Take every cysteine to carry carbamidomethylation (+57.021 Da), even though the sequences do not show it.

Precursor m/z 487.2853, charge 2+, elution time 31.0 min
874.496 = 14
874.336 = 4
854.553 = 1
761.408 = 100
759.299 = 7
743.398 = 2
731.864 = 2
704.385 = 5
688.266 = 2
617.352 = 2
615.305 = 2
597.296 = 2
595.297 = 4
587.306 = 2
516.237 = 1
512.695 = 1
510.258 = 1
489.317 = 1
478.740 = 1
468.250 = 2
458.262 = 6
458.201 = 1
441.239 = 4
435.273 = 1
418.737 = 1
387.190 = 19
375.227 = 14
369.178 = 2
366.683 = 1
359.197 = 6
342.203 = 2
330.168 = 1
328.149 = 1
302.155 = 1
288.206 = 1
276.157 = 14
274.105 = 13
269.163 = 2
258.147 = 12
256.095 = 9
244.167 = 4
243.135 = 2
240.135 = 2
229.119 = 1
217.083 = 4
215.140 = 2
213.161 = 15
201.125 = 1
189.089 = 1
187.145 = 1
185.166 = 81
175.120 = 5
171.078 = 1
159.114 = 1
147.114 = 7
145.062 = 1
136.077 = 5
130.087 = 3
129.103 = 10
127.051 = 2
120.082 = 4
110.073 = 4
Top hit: VIGSELVQ[Deamidated]K [99%]
Share of listed intensity explained: 80%
Backbone bonds with an ion: 7 of 8
Species: Homo sapiens
Ions assigned:
147.114 → y1
276.157 → y2
375.227 → y3
617.352 → y5
704.385 → y6
761.408 → y7
874.496 → y8
213.161 → b2
129.103 → y1-H2O
130.087 → y1-NH3
258.147 → y2-H2O
743.398 → y7-H2O
468.250 → b5-H2O
185.166 → a2
127.051 → int GS-H2O
145.062 → int GS
189.089 → int SE-CO
201.125 → int VQ[Deamidated]-CO
215.140 → int EL-CO
217.083 → int SE
229.119 → int VQ[Deamidated]
243.135 → int EL
256.095 → int GSE-H2O
274.105 → int GSE
330.168 → int SEL
342.203 → int ELV
387.190 → int IGSE

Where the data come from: Organism(s): Homo sapiens. Protein cleavage by trypsin. Fragmentation type: HCD.